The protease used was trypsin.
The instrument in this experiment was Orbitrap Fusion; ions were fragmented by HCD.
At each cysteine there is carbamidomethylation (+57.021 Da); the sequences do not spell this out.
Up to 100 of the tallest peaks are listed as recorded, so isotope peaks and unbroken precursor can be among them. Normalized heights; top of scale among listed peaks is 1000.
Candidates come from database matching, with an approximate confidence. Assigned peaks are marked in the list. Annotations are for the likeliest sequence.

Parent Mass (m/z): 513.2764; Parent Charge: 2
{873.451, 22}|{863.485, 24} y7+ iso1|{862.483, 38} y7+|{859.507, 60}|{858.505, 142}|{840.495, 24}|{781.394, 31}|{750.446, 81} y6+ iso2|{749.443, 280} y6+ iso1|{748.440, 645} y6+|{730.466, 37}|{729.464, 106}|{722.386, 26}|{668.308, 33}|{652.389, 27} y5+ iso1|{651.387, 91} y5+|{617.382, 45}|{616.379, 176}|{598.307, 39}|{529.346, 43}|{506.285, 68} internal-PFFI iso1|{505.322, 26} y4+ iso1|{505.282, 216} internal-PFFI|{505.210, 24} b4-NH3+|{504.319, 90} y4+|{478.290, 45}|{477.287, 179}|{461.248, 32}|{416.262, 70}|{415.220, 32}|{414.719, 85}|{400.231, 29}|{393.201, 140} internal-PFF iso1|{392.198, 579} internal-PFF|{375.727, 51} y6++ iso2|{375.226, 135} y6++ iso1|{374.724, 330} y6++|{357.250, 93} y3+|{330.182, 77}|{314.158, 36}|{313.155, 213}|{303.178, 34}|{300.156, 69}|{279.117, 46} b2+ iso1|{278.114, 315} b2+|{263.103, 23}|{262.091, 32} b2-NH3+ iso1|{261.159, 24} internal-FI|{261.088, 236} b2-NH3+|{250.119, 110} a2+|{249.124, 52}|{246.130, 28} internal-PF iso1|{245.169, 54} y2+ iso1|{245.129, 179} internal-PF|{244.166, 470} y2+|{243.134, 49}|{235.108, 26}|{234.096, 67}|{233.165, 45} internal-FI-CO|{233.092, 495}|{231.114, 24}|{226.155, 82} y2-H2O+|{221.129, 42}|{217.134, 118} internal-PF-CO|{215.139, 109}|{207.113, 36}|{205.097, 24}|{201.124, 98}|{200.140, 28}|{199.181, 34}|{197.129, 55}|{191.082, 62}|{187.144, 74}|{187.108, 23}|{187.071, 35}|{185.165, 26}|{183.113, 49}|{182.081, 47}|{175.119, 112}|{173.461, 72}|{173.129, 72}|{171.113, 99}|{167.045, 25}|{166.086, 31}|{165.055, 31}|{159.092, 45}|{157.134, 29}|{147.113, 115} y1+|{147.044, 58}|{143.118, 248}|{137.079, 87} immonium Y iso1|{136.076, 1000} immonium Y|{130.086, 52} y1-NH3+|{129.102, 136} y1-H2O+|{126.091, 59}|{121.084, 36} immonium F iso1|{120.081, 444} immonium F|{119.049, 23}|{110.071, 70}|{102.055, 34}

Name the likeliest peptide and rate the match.
YNPFFIPK
Estimated confidence: 99%